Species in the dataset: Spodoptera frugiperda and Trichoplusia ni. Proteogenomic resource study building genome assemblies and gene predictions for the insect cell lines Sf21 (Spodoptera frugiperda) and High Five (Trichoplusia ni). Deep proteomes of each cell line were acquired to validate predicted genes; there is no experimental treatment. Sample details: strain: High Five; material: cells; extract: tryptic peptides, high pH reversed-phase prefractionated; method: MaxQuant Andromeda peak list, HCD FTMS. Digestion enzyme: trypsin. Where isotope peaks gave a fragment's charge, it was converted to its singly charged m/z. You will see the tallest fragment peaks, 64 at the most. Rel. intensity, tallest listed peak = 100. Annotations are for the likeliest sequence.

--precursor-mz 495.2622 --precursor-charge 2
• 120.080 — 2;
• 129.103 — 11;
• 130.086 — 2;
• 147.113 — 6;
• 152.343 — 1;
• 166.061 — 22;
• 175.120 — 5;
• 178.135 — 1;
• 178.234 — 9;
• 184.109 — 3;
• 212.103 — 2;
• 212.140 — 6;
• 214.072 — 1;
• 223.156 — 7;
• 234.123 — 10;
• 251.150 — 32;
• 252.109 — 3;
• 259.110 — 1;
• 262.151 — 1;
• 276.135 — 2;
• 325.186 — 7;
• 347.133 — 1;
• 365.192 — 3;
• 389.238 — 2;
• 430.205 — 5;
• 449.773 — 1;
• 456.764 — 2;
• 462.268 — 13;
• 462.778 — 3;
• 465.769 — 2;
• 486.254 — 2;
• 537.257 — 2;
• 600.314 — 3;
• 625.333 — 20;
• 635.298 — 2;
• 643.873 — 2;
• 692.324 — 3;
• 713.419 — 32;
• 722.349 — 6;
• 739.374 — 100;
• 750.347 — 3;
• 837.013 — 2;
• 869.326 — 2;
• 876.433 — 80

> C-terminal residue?
The residue is arginine (R).

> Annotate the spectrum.
175.120 -> y1 | 223.156 -> a2 | 251.150 -> b2 | 252.109 -> HN internal | 262.151 -> y2 | 365.192 -> b3 | 430.205 -> y7-NH3++ | 462.268 -> y4 | 486.254 -> parent-H2O++ | 625.333 -> y5 | 722.349 -> y6-NH3 | 739.374 -> y6 | 876.433 -> y7

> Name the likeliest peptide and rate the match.
IHNYSLSR
P(correct): 99%
Close rivals: none found

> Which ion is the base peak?
For m/z 739.374, the assignment is y6: the last 6 residues (NYSLSR), charge 1+.

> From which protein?
Protein Peter pan (LOC113493408, A0A7E5VFW1, Trichoplusia ni), residues 111 to 118.

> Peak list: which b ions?
b2 and b3.